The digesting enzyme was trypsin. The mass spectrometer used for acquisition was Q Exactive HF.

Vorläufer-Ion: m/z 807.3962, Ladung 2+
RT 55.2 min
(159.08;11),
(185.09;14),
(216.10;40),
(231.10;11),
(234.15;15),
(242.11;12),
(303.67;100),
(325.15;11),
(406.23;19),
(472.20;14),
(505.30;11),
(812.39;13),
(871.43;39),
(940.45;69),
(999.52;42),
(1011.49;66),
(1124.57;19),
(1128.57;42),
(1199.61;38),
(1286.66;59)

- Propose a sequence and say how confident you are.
  TGTTELAGAC[Carbamidomethyl]FVATSK (99%)

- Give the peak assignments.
  159.08 b2, 234.15 y2, 242.11 b3-H2O, 406.23 y4, 472.20 b5-H2O, 505.30 y5, 812.39 y7, 940.45 y9, 1011.49 y10, 1124.57 y11

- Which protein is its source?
  serine-type D-Ala-D-Ala carboxypeptidase (pbp3, A0AAX1K1I9), residues 240 to 255.